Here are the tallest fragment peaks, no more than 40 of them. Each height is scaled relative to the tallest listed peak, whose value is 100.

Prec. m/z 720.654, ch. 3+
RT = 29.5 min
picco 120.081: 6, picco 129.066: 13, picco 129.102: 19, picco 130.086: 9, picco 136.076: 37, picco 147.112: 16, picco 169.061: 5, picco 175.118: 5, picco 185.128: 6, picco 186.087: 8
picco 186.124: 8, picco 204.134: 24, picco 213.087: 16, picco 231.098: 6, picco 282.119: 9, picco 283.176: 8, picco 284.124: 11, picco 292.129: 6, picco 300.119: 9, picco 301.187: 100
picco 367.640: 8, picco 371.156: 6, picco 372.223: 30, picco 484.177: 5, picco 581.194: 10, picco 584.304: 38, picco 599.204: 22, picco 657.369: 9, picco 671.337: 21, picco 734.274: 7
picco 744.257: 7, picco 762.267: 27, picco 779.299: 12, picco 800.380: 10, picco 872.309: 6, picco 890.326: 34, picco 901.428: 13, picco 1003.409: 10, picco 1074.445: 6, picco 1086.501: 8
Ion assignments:
301.187: y3
584.304: y6
136.076: immonium Y
890.326: b8
372.223: y4
762.267: b7
204.134: y2
599.204: b6
671.337: y7
129.102: y1-H2O
147.112: y1
213.087: internal PD
901.428: y9
129.066: internal AG
284.124: internal PDA
800.380: y8
1003.409: b9
581.194: b6-H2O
282.119: b3
300.119: internal SPD
130.086: y1-NH3
283.176: y3-H2O
186.087: internal GQ
186.124: y2-H2O
1086.501: y11
744.257: b7-H2O
734.274: a7
292.129: internal YQ
872.309: b8-H2O
1074.445: b10
371.156: internal SPDA
231.098: internal TE
185.128: internal LA
484.177: b5
Proposed peptide: GSHSDDYQLAGQTESPDAPGK
Match confidence: 99%
Modified residues: none
Formula: C89H134N26O37
Intensity explained: 93%
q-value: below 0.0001
From protein: Membrane protein (PMI3104, B4F0R8)
Residues: 389-409

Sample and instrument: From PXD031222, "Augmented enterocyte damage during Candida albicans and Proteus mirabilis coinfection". Species in the dataset: Candida albicans and Proteus mirabilis HI4320. Sample details: strain: HI4320; medium: KBM cell culture medium; treatment: none (unconditioned medium); time: 5 h. The proteins were cleaved with trypsin. MS/MS acquired on Q Exactive HF.